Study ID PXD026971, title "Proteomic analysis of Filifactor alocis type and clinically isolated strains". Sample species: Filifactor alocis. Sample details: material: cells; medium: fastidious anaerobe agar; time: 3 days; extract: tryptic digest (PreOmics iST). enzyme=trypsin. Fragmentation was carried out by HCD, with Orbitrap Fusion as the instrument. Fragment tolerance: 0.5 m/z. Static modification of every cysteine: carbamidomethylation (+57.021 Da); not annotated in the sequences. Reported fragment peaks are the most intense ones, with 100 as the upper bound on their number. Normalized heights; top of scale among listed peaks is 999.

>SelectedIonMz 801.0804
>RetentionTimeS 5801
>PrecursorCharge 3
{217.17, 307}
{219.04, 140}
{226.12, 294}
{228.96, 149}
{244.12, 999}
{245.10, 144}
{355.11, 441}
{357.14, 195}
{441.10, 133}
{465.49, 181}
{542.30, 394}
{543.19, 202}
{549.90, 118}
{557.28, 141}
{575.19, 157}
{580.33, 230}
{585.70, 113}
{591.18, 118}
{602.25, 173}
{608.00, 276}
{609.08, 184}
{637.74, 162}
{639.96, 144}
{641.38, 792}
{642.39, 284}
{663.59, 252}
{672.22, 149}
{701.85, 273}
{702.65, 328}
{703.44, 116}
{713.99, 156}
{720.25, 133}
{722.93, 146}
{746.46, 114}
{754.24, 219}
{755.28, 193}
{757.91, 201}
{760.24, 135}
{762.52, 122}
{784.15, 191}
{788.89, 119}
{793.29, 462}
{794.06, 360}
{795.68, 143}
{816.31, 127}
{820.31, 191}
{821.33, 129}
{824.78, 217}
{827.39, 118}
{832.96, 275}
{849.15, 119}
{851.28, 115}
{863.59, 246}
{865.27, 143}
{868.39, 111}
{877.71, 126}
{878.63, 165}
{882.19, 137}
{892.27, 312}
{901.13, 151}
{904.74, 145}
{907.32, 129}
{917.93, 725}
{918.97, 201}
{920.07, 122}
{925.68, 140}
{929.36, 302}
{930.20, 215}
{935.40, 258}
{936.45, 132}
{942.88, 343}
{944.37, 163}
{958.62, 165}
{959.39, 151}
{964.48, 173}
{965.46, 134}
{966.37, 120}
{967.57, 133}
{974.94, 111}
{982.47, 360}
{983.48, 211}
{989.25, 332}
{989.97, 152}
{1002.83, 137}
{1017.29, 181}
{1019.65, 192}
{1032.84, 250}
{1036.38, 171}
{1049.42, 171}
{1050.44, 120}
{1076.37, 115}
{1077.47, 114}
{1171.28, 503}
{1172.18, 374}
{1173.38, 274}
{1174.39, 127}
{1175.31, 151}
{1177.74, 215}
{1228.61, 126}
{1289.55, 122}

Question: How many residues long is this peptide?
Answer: It has 23 residues.

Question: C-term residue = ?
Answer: K = lysine.

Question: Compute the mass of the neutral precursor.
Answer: Subtract 1.00728 from the m/z and multiply the result by 3: 2400.219 Da.

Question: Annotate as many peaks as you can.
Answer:
y2 244.12
y3 357.14
y6 542.30
y7 641.38
y9 868.39
y10 982.47
y12 1228.61
y2-H2O 226.12
y10-H2O 964.48
a2 217.17
y7 isotope 642.39
y10-H2O isotope 965.46
y10 isotope 983.48

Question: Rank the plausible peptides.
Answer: MIPQEPGAGYEFVNNIVGGAIPK - 99%

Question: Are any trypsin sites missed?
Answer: Missed sites: 0.